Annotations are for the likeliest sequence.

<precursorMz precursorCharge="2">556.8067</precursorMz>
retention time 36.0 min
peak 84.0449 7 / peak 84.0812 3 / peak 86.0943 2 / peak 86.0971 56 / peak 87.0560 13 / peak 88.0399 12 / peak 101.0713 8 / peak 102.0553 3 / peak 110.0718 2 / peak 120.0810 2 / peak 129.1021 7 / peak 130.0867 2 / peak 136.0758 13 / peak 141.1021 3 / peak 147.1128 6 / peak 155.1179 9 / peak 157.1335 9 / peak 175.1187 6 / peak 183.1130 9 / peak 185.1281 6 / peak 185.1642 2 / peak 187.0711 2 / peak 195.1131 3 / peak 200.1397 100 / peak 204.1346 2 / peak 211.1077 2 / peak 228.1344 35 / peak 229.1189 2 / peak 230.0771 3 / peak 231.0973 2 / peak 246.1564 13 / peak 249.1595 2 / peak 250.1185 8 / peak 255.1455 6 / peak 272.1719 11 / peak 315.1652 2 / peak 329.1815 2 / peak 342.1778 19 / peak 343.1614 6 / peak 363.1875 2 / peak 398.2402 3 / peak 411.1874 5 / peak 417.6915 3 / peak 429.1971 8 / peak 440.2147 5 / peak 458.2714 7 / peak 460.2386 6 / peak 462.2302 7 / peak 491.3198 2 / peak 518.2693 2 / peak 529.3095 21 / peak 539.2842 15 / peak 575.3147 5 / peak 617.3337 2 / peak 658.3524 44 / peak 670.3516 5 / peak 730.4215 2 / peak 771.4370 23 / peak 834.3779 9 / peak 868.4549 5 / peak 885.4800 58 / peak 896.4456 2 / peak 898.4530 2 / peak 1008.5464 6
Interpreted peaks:
84.0449 immonium E-H2O
86.0971 immonium L/I
87.0560 a1
102.0553 immonium E
175.1187 y1
200.1397 a2
211.1077 b2-NH3
228.1344 b2
255.1455 y2-NH3
272.1719 y2
342.1778 b3
458.2714 y4
529.3095 y5
658.3524 y6
771.4370 y7
868.4549 y8-NH3
885.4800 y8
Proposed sequence: NINIEASVPR - high
Theoretical neutral mass: 1111.5986 Da
Precursor mass error: +0.2 ppm
Share of listed intensity explained: 64%
Backbone bonds with an ion: 7 of 9
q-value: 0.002
Protein: Phycobilisome rod-core linker polypeptide CpcG (cpcG, P73093)
Residues: 239-248
Observed mass: 1111.599 Da
Residues the ladder does not order: N1-I2, S7-V8

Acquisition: Taxonomy: Synechocystis sp. PCC 6803 substr. GT-I. Recorded for this sample: strain: PCC 6803 substrain GT-I; material: cells; medium: BG-11; setting: turbidostat photobioreactor, artificial day-night light regime, 7% CO2. Enzyme used for proteolysis: trypsin. Run on Q Exactive HF, fragmented with HCD.